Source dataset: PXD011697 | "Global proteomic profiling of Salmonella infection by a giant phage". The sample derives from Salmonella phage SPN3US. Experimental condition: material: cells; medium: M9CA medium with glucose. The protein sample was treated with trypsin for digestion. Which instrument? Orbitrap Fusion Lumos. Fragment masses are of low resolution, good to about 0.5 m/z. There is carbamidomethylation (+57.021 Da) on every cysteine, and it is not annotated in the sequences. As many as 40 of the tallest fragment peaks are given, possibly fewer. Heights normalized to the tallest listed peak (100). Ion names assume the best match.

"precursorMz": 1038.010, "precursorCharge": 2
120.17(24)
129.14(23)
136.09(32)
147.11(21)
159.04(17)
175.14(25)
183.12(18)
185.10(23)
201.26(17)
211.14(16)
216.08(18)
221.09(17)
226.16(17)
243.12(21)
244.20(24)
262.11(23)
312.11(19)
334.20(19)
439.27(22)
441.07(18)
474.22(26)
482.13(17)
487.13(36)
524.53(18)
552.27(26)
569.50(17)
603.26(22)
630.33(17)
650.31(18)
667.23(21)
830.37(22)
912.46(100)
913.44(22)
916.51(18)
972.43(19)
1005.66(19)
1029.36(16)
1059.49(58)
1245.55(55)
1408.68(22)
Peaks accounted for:
  147.11 y1
  474.22 y4
  603.26 y5
  912.46 y8
  1059.49 y9
  1245.55 y10
  1408.68 y11
  175.14 b2
  667.23 b7
  830.37 b8
  129.14 y1-H2O
  487.13 b6-NH3
  650.31 b7-NH3
  262.11 y2 or b3
  120.17 F immonium
  136.09 Y immonium
  159.04 W immonium
  913.44 y8 isotope
Suggested sequence: SSSAGNYYWFPVLELVDK
Confidence: 0.99
Chemical formula: C98H139N21O29
Calculated mass: 2074.0048 Da
Share of listed intensity explained: 58%
Protein: Putative virion structural protein 12 (SPN3US_0145, G5DEN8)
Location: 354-371
Species: Salmonella phage
Order not shown by the fragments: S3-Y7, P11-L13, L15-D17